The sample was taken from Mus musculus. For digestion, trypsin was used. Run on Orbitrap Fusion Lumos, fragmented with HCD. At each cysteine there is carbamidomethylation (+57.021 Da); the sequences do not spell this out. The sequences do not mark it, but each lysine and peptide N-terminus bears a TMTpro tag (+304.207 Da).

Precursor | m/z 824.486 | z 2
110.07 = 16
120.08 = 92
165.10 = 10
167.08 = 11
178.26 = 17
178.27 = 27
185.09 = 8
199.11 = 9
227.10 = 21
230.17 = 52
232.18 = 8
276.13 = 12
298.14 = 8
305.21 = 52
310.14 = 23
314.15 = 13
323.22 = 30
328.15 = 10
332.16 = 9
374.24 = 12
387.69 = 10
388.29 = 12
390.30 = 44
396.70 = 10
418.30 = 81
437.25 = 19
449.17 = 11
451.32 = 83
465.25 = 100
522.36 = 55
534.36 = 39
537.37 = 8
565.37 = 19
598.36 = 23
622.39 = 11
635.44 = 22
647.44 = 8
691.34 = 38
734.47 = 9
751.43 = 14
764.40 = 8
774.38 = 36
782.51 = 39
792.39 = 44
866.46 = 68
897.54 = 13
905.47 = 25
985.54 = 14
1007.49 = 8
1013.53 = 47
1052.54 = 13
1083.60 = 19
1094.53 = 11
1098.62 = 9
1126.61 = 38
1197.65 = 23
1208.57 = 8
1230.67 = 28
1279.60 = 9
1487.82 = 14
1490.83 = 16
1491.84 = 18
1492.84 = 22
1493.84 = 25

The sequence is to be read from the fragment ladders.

Charge 2+ and m/z 824.486 put the neutral mass of the precursor at 1646.957 Da.

The y series goes from the C-terminus, and its starting value is water plus a proton (19.018):
y1 451.32: +432.30 = K(+304.21)
y2 522.36: +71.04 = A
y3 635.44: +113.08 = L/I
y4 782.51: +147.07 = F
y5 897.54: +115.03 = D
y ion 1083.60: +186.06 = tentatively W, or A + D, or E + G, order unknown
y ion 1230.67: +147.07 = F
Gap from the last y ion to MH+: 417.29 = L/I with the terminal +304.21

b fragments, read from the N-terminus, starting with one proton (1.007):
b1 418.30: +417.29 = L/I with the terminal +304.21
b2 565.37: +147.07 = F
b3 622.39: +57.02 = G
b4 751.43: +129.04 = E
b5 866.46: +115.03 = D
b6 1013.53: +147.07 = F
b7 1126.61: +113.08 = L/I
b8 1197.65: +71.04 = A
MH+ minus water minus the last b ion: 432.30 = K(+304.21)

Sequence matched: IFGEDFIAK (theoretical mass 1646.953 Da). Caveat: nothing in these steps tells L from I.

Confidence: 0.99
Marked peaks: F immonium = 120.08, cleaved tag = 305.21, a1 = 390.30, b1 = 418.30, int FGED = 449.17, y1 = 451.32, y2 = 522.36, a2 = 537.37, b2 = 565.37, b3 = 622.39, y3 = 635.44, b4 = 751.43, y4 = 782.51, b5 = 866.46, y5 = 897.54, a6 = 985.54, b6 = 1013.53, y7 = 1083.60, a7 = 1098.62, b7 = 1126.61, b8 = 1197.65, y8 = 1230.67